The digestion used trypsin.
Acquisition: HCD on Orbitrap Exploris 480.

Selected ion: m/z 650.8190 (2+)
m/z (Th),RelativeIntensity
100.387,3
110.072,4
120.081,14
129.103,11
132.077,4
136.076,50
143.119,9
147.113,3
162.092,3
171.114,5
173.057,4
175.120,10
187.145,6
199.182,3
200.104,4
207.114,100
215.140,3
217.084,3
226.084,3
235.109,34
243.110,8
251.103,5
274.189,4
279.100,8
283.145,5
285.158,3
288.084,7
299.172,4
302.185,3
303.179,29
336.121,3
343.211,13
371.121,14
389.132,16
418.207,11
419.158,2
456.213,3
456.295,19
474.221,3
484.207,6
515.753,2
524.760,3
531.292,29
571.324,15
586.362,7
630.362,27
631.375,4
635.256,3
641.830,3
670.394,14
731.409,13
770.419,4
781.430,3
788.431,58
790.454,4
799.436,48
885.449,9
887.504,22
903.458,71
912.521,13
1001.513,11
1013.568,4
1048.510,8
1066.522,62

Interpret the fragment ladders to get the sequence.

The precursor at m/z 650.8190, charge 2+, has a neutral mass of 1299.623 Da.

y ladder (C-terminus first), start = water + proton (19.018):
y1 175.120: +156.102 = R
y? 303.179: +128.059 = a gap consistent with Q, or A + G
y? 418.207: +115.028 = D
y? 531.292: +113.085 = L/I
y? 630.362: +99.070 = V
y? 731.409: +101.047 = T
y? 788.431: +57.022 = G
y? 903.458: +115.027 = D
y? 1066.522: +163.064 = Y
Mass difference, last y ion to MH+: 234.11 = a gap consistent with A + Y, or F + S, or H + P

Putting the steps together: (234.11 Da)YDGTVLD(128.059 Da)R. This is not a full sequence. L stands for leucine or isoleucine, which have the same mass.

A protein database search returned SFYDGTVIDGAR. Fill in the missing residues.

234.11 Da is SF, whose residues add up to 234.100.
128.059 Da is GA, whose residues add up to 128.059.
Total: 1299.610 Da calculated, 1299.623 Da from the precursor.

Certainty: 99%
Marked peaks: 120.081 is imm(F), 136.076 is imm(Y), 173.057 is DG internal, 175.120 is y1, 207.114 is a2, 235.109 is b2, 251.103 is YD-CO internal, 279.100 is YD internal, 303.179 is y3, 336.121 is YDG internal, 418.207 is y4, 524.760 is y10-H2O^2+, 531.292 is y5, 630.362 is y6, 731.409 is y7, 770.419 is y8-H2O, 788.431 is y8, 885.449 is y9-H2O, 903.458 is y9, 1048.510 is y10-H2O, 1066.522 is y10